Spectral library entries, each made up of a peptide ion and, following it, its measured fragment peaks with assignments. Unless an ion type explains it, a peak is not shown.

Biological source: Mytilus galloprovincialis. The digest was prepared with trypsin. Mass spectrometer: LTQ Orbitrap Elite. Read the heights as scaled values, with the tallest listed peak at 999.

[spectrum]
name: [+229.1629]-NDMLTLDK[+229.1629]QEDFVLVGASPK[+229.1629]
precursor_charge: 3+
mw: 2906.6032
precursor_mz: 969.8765
│ mz │ Relative │ annotation │
│ 230.170 │ 748 │ whole tag │
│ 376.276 │ 207 │ y1 │
│ 459.241 │ 464 │ b2 │
│ 473.329 │ 999 │ y2 │
│ 560.359 │ 228 │ y3 │
│ 590.279 │ 243 │ b3 │
│ 631.398 │ 138 │ y4 │
│ 688.418 │ 505 │ y5 │
│ 703.365 │ 184 │ b4 │
│ 787.488 │ 375 │ y6 │
│ 804.412 │ 155 │ b5 │
│ 900.574 │ 515 │ y7 │
│ 1032.523 │ 522 │ b7 │
│ 1146.701 │ 333 │ y9 │
Assignment confidence: 99%

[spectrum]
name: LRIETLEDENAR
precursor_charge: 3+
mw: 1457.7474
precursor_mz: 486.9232
│ mz │ Relative │ annotation │
│ 102.055 │ 381 │ immonium E │
│ 158.092 │ 398 │ y1-17 │
│ 175.119 │ 709 │ y1 │
│ 253.166 │ 460 │ b2-17 │
│ 360.199 │ 202 │ y3 │
│ 489.240 │ 374 │ y4 │
│ 512.316 │ 453 │ b4 │
│ 585.369 │ 444 │ a5 │
│ 595.355 │ 186 │ b5-18 │
│ 604.268 │ 999 │ y5 │
│ 613.364 │ 558 │ b5 │
│ 698.455 │ 548 │ a6 │
│ 715.298 │ 303 │ y6-18 │
│ 726.447 │ 308 │ b6 │
│ 733.313 │ 761 │ y6 │
Assignment confidence: 99%

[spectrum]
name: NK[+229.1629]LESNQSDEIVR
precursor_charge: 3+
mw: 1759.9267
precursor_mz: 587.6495
│ mz │ Relative │ annotation │
│ 101.070 │ 37 │ immonium Q │
│ 102.055 │ 98 │ immonium E │
│ 158.092 │ 44 │ y1-17 │
│ 175.119 │ 170 │ y1 │
│ 230.170 │ 357 │ whole tag │
│ 243.134 │ 44 │ int(LE) │
│ 274.187 │ 74 │ y2 │
│ 332.109 │ 59 │ int(SDE) │
│ 387.269 │ 56 │ y3 │
│ 444.313 │ 108 │ a2 │
│ 472.308 │ 999 │ b2 │
│ 516.314 │ 164 │ y4 │
│ 557.397 │ 53 │ a3 │
│ 585.392 │ 179 │ b3 │
│ 631.340 │ 87 │ y5 │
│ 714.432 │ 134 │ b4 │
│ 718.372 │ 363 │ y6 │
│ 801.463 │ 47 │ b5 │
│ 829.404 │ 125 │ y7-17 │
│ 846.429 │ 116 │ y7 │
│ 960.472 │ 108 │ y8 │
│ 1030.477 │ 69 │ y9-17 │
│ 1047.505 │ 369 │ y9 │
│ 1176.542 │ 38 │ y10 │
Assignment confidence: 99%

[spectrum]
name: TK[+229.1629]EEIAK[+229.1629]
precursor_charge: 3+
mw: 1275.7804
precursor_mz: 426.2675
│ mz │ Relative │ annotation │
│ 102.055 │ 260 │ immonium E │
│ 230.170 │ 745 │ whole tag │
│ 376.276 │ 450 │ y1 │
│ 431.317 │ 55 │ a2 │
│ 447.313 │ 999 │ y2 │
│ 459.313 │ 511 │ b2 │
│ 560.359 │ 111 │ a3 │
│ 560.396 │ 257 │ y3 │
│ 588.355 │ 346 │ b3 │
│ 616.351 │ 47 │ int(K[+229.1629]EE) │
│ 671.428 │ 43 │ y4-18 │
│ 689.402 │ 163 │ a4 │
│ 717.398 │ 275 │ b4 │
Assignment confidence: 99%